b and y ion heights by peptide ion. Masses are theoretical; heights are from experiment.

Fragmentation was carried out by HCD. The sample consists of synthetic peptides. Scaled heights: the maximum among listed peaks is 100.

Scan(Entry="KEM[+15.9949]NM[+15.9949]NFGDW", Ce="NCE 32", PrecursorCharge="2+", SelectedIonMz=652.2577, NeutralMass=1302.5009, peaks=[
    (205.097, 100, "y1"),
    (320.124, 62, "y2"),
    (333.633, 5, "b5 2+"),
    (377.146, 6, "y3"),
    (390.654, 3, "b6 2+"),
    (405.180, 9, "b3"),
    (464.189, 8, "b7 2+"),
    (519.223, 6, "b4"),
    (524.214, 6, "y4"),
    (666.259, 12, "b5"),
    (780.302, 35, "b6"),
    (927.370, 15, "b7"),
    (984.391, 11, "b8"),
    (1099.418, 47, "b9")
])

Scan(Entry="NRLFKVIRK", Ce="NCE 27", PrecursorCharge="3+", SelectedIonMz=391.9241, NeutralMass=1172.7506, peaks=[
    (147.113, 5, "y1"),
    (208.653, 1, "y3 2+"),
    (258.187, 29, "y4 2+"),
    (271.151, 14, "b2"),
    (303.214, 7, "y2"),
    (322.234, 10, "y5 2+"),
    (330.203, 5, "b5 2+"),
    (379.737, 30, "b6 2+"),
    (384.235, 35, "b3"),
    (395.769, 2, "y6 2+"),
    (416.298, 77, "y3"),
    (452.311, 4, "y7 2+"),
    (514.330, 3, "b8 2+"),
    (515.366, 100, "y4"),
    (530.361, 1, "y8 2+"),
    (531.304, 81, "b4"),
    (643.461, 16, "y5"),
    (659.399, 39, "b5"),
    (758.467, 1, "b6")
])

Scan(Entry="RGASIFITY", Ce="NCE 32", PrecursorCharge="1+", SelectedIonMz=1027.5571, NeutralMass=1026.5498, peaks=[
    (182.081, 24, "y1"),
    (214.130, 17, "b2"),
    (283.129, 44, "y2"),
    (285.167, 15, "b3"),
    (372.199, 41, "b4"),
    (396.213, 10, "y3"),
    (485.283, 32, "b5"),
    (632.352, 66, "b6"),
    (745.436, 51, "b7"),
    (846.483, 100, "b8")
])

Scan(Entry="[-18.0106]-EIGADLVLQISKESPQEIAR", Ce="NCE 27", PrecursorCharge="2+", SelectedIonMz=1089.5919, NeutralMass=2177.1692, peaks=[
    (175.119, 18, "y1"),
    (246.156, 10, "y2"),
    (353.182, 8, "b4"),
    (359.240, 10, "y3"),
    (468.209, 78, "b5"),
    (488.283, 3, "y4"),
    (581.293, 94, "b6"),
    (680.361, 100, "b7"),
    (693.373, 15, "y12 2+"),
    (713.394, 28, "y6"),
    (749.915, 35, "y13 2+"),
    (793.445, 26, "b8"),
    (799.449, 19, "y14 2+"),
    (800.426, 38, "y7"),
    (855.991, 69, "y15 2+"),
    (913.505, 11, "y16 2+"),
    (921.504, 3, "b9"),
    (929.469, 37, "y8"),
    (977.534, 9, "y18 2+"),
    (1034.588, 18, "b10"),
    (1057.564, 35, "y9"),
    (1144.596, 89, "y10"),
    (1257.680, 44, "y11"),
    (1378.758, 12, "b13"),
    (1385.738, 36, "y12"),
    (1465.790, 5, "b14"),
    (1498.822, 34, "y13"),
    (1597.891, 7, "y14")
])

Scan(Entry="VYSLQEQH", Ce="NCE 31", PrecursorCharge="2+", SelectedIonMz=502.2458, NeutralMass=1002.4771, peaks=[
    (156.077, 32, "y1"),
    (263.139, 32, "b2"),
    (284.135, 17, "y2"),
    (350.171, 5, "b3"),
    (413.178, 23, "y3"),
    (541.237, 11, "y4"),
    (654.321, 19, "y5"),
    (741.353, 100, "y6"),
    (904.416, 25, "y7")
])

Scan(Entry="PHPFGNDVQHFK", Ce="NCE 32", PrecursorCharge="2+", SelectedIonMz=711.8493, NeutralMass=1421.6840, peaks=[
    (235.119, 100, "b2"),
    (294.181, 5, "y2"),
    (431.240, 7, "y3"),
    (546.267, 2, "y9 2+"),
    (559.299, 4, "y4"),
    (565.262, 1, "b10 2+"),
    (594.793, 11, "y10 2+"),
    (658.367, 6, "y5"),
    (663.323, 4, "y11 2+"),
    (765.331, 1, "b7"),
    (773.394, 2, "y6"),
    (944.458, 8, "y8"),
    (992.458, 2, "b9"),
    (1091.527, 7, "y9"),
    (1188.580, 65, "y10")
])

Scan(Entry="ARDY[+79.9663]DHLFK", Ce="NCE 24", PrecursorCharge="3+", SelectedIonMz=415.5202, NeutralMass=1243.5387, peaks=[
    (147.113, 25, "y1"),
    (228.146, 1, "b2"),
    (272.666, 20, "y4 2+"),
    (294.181, 18, "y2"),
    (343.172, 11, "b3"),
    (351.118, 1, "b5 2+"),
    (407.265, 18, "y3"),
    (419.648, 100, "b6 2+"),
    (451.694, 12, "y6 2+"),
    (476.190, 74, "b7 2+"),
    (509.208, 6, "y7 2+"),
    (544.324, 4, "y4"),
    (549.724, 30, "b8 2+"),
    (586.202, 3, "b4"),
    (701.229, 20, "b5"),
    (838.288, 24, "b6"),
    (951.372, 3, "b7")
])

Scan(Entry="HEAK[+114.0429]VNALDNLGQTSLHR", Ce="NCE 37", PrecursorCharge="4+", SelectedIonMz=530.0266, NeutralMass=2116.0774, peaks=[
    (156.593, 3, "y2 2+"),
    (175.119, 40, "y1"),
    (256.651, 5, "y4 2+"),
    (267.109, 38, "b2"),
    (290.646, 4, "b4 2+"),
    (307.174, 8, "y5 2+"),
    (312.178, 31, "y2"),
    (338.146, 11, "b3"),
    (340.180, 4, "b5 2+"),
    (397.201, 4, "b6 2+"),
    (399.714, 8, "y7 2+"),
    (425.262, 23, "y3"),
    (432.720, 10, "b7 2+"),
    (456.257, 8, "y8 2+"),
    (480.251, 3, "y13 3+"),
    (489.262, 5, "b8 2+"),
    (512.294, 62, "y4"),
    (546.775, 9, "b9 2+"),
    (570.791, 8, "y10 2+"),
    (580.284, 16, "b4"),
    (603.797, 11, "b10 2+"),
    (613.342, 94, "y5"),
    (627.333, 3, "y11 2+"),
    (660.339, 3, "b11 2+"),
    (679.352, 21, "b5"),
    (741.400, 32, "y6"),
    (793.395, 7, "b6"),
    (798.422, 100, "y7"),
    (864.432, 10, "b7"),
    (911.506, 14, "y8"),
    (1025.549, 8, "y9"),
    (1092.543, 3, "b9"),
    (1140.576, 9, "y10"),
    (1206.586, 3, "b10"),
    (1253.660, 2, "y11")
])